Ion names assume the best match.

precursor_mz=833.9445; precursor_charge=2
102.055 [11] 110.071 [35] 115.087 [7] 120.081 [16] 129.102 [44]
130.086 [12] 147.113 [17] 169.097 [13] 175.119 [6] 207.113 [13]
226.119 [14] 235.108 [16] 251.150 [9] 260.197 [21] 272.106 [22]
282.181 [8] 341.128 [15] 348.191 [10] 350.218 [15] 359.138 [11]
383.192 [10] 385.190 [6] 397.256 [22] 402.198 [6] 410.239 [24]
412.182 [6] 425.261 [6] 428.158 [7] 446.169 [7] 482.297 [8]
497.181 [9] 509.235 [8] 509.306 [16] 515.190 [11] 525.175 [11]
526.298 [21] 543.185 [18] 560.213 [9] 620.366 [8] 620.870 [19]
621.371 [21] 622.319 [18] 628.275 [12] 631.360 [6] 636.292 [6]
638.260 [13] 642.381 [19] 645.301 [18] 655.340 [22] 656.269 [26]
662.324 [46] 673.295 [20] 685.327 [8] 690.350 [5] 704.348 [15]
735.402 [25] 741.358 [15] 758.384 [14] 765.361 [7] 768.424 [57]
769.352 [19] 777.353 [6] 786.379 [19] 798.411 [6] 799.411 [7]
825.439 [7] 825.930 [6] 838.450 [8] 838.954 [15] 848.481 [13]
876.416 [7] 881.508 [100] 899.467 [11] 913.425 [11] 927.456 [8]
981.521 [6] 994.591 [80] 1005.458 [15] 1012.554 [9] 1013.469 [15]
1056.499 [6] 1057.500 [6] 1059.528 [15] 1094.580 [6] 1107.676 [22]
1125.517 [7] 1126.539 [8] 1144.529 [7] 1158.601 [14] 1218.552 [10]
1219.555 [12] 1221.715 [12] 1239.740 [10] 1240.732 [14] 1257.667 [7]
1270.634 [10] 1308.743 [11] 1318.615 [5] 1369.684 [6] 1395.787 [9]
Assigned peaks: 147.113 is y1 | 260.197 is y2 | 397.256 is y3 | 526.298 is y4 | 655.340 is y5 | 768.424 is y6 | 881.508 is y7 | 994.591 is y8 | 1107.676 is y9 | 1221.715 is y10 | 1308.743 is y11 | 1395.787 is y12 | 272.106 is b2 | 359.138 is b3 | 446.169 is b4 | 560.213 is b5 | 673.295 is b6 | 786.379 is b7 | 899.467 is b8 | 1012.554 is b9 | 1270.634 is b11 | 704.348 is b12^2 | 129.102 is y1-18 | 130.086 is y1-17 | 341.128 is b3-18 | 428.158 is b4-18 | 543.185 is b5-17 | 656.269 is b6-17 | 769.352 is b7-17 | 645.301 is a6 | 758.384 is a7 | 825.439 is parent-17^2 | 251.150 is HL internal | 402.198 is SSNL internal | 509.235 is LEEH internal | 102.055 is immonium E | 110.071 is immonium H
Interpretation: C[Pyro-carbamidomethyl]KSSNLIILEEHLK - 75%
Precursor neutral mass: 1665.874 Da

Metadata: This sample is of Homo sapiens origin. Conditions of this sample: material: right atrium biopsy; clinical group: mitral valve regurgitation; fraction: 9. Digested with trypsin. Spectra from Q Exactive, fragmentation method HCD.